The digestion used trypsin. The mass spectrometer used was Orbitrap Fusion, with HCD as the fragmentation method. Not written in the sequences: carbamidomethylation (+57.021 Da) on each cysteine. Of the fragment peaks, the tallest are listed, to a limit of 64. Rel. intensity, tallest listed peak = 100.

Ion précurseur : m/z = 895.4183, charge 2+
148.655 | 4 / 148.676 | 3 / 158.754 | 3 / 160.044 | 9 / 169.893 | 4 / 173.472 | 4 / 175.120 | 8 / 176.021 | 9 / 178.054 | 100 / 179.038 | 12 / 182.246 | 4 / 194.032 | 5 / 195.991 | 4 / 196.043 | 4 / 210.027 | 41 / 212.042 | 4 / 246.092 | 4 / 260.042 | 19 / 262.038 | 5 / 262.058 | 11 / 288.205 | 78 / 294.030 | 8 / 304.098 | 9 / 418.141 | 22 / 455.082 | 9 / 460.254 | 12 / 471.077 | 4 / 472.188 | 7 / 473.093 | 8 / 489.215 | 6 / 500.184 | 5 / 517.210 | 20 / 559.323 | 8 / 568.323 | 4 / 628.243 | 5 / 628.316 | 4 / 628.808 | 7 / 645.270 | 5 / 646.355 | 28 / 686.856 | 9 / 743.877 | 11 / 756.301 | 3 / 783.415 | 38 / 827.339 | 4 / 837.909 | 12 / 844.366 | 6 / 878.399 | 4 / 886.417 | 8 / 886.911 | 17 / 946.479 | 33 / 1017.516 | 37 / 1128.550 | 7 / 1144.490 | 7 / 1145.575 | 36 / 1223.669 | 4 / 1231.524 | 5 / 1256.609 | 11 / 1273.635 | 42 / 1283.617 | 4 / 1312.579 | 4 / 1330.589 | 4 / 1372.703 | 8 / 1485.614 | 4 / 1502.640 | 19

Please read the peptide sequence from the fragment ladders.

Precursor (2+) at m/z 895.4183: neutral mass 1788.822 Da.

Start at 19.018 (water plus a proton) and follow the y series from the C-terminus:
y1 175.120: +156.102 = R
y2 288.205: +113.085 = L/I
y4 460.254: +172.049 = a gap, perhaps D + G
y5 559.323: +99.069 = V
y6 646.355: +87.032 = S
y7 783.415: +137.060 = H
y8 946.479: +163.064 = Y
y9 1017.516: +71.037 = A
y10 1145.575: +128.059 = Q
y11 1273.635: +128.060 = Q
y12 1372.703: +99.068 = V
End of the y ladder to MH+: 417.13 = a stretch that the mass alone does not identify

Beginning at a proton (1.007), read the b ions from the N-terminus:
b? 304.098: +303.091 = a stretch that the mass alone does not identify
b? 418.141: +114.043 = N
b? 517.210: +99.069 = V
b? 645.270: +128.060 = Q
b? 844.366: +199.096 = a gap, perhaps A + Q
b? 1144.490: +300.124 = a gap, perhaps H + Y, or N + W
b? 1231.524: +87.034 = S
b? 1330.589: +99.065 = V
b? 1502.640: +172.051 = a gap, perhaps D + G
The last b ion falls 269.18 short of MH+ minus water, which corresponds to a gap, perhaps L/I + R

Result: [303.091]NVQQAYHSV[172.051]LR, incomplete where a mass is shown. Each L may be isoleucine.

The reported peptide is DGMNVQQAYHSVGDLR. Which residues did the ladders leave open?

303.091 Da is DGM, whose residues add up to 303.089.
172.051 Da is GD, whose residues add up to 172.048.
The whole peptide comes to 1788.821 Da, against 1788.822 measured.

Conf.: very high
Assigned peaks:
* 288.205 = y_2
* 1273.635 = y_11
* 783.415 = y_7
* 1017.516 = y_9
* 1145.575 = y_10
* 946.479 = y_8
* 646.355 = y_6
* 418.141 = b_4
* 517.210 = b_5
* 1502.640 = b_14
* 886.911 = precursor-NH3^2
* 837.909 = y_15^2
* 460.254 = y_4
* 743.877 = y_13^2
* 1256.609 = y_11-NH3
* 304.098 = b_3
* 686.856 = y_12^2
* 886.417 = precursor-H2O^2
* 1372.703 = y_12
* 559.323 = y_5
* 175.120 = y_1
* 1144.490 = b_10
* 628.808 = y_11-NH3^2
* 1128.550 = y_10-NH3
* 844.366 = b_8
* 489.215 = a_5
* 628.243 = b_6-NH3
* 500.184 = b_5-NH3
* 1231.524 = b_11
* 645.270 = b_6
* 246.092 = int(MN)
* 827.339 = b_8-NH3
* 628.316 = y_11-H2O^2
* 1485.614 = b_14-NH3
* 1312.579 = b_12-H2O
* 1330.589 = b_12
* 756.301 = b_7-NH3